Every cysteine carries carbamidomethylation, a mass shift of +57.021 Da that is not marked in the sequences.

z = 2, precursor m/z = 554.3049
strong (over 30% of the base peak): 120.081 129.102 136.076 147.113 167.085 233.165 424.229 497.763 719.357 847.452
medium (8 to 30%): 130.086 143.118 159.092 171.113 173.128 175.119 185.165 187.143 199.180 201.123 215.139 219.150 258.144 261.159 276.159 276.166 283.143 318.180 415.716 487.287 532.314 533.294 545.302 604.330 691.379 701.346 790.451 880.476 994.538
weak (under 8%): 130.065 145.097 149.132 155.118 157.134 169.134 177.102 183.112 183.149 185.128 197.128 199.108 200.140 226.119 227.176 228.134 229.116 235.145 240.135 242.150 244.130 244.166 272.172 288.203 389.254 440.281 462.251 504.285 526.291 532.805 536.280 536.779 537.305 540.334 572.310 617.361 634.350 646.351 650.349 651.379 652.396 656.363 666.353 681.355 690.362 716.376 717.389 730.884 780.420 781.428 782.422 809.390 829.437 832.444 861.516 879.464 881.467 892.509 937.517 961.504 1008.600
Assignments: y1 +K = 147.113, y2 +E = 276.159, y4 +SV = 462.251, y5 +A = 533.294, y6 +A = 604.330, y7 +D = 719.357, y8 +K = 847.452, y8++ = 424.229, y9++ +F = 497.763, b2 +LF = 261.159, b3 +K = 389.254, b4 +D = 504.285, b6 +AA = 646.351, b8 +SV = 832.444, b9 +E = 961.504, y1-H2O = 129.102, y1-NH3 = 130.086, y2-H2O = 258.144, y7-H2O = 701.346, y8-H2O = 829.437, y8-NH3++ = 415.716, a2 = 233.165, precursor-H2O++ = 545.302, internal-VE-CO = 201.123, internal-VE = 229.116, internal-KD = 244.130, F immonium = 120.081
ID: LFKDAASVEK
Match probability: 99%
Calculated monoisotopic mass: 1106.5972 Da
Precursor mass error: -1.7 ppm
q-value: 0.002
Organism: Homo sapiens
Observed mass: 1106.595 Da
Specificity: one end was not made by the enzyme
Order not shown by the fragments: S7-V8

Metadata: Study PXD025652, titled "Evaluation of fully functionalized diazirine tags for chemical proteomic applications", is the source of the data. The material is from Homo sapiens. The peptides result from digestion with trypsin. Acquisition: HCD on Orbitrap Fusion Lumos.